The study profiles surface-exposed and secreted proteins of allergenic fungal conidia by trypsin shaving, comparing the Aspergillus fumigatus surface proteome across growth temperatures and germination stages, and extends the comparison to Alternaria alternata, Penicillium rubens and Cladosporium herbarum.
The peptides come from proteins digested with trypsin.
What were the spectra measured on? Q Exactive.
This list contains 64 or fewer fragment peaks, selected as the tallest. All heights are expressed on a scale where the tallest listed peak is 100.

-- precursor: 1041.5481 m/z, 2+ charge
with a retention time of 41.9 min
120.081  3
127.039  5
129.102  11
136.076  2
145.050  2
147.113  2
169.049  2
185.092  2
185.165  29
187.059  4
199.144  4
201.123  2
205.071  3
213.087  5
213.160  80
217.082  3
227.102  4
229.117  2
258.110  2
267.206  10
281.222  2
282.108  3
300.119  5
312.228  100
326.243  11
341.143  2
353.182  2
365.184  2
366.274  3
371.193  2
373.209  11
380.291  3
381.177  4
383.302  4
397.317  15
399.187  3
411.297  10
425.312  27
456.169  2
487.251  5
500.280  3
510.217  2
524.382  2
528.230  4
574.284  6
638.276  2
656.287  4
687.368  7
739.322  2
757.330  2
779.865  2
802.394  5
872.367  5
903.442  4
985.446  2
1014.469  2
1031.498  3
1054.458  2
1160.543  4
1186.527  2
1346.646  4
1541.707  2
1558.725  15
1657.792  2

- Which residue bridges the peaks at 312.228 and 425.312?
  The interval measures 113.084 and matches leucine or isoleucine (L/I), residue mass 113.084.

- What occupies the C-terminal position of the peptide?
  The residue is lysine (K).

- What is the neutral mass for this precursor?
  With 1.00728 as the proton mass, (m/z − 1.00728) × 2 = 2081.082 Da.

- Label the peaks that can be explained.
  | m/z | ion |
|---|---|
| 129.102 | y1-H2O |
| 147.113 | y1 |
| 185.092 | int(PD-CO) |
| 185.165 | a2 |
| 199.144 | int(VV) |
| 201.123 | int(LS) |
| 213.087 | int(PD) |
| 213.160 | b2 |
| 217.082 | int(TD) |
| 227.102 | int(PE) |
| 229.117 | int(VE) |
| 258.110 | int(EQ) |
| 282.108 | int(PDS-H2O) |
| 300.119 | int(PDS) |
| 312.228 | b3 |
| 341.143 | int(NPE) |
| 373.209 | y3 |
| 397.317 | a4 |
| 399.187 | int(VPDS) |
| 411.297 | int(VVIV) |
| 425.312 | b4 |
| 487.251 | y4 |
| 524.382 | b5 |
| 528.230 | int(PDSVE) |
| 574.284 | y5 |
| 656.287 | int(PDSVEQ) |
| 687.368 | y6 |
| 779.865 | y14 2+ |
| 802.394 | y7 |
| 903.442 | y8 |
| 1014.469 | y9-NH3 |
| 1031.498 | y9 |
| 1160.543 | y10 |
| 1346.646 | y12 |
| 1541.707 | y14-NH3 |
| 1558.725 | y14 |
| 1657.792 | y15 |

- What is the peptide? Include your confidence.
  {"LVVIVPDSVEQTDLSNPEK": "very strong, 99%"}

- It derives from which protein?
  Pyridoxamine 5'-phosphate oxidase Alr4036 family FMN-binding domain-containing protein (AA0117_g9506, A0A177D5B8, Alternaria alternata), residues 237 to 255.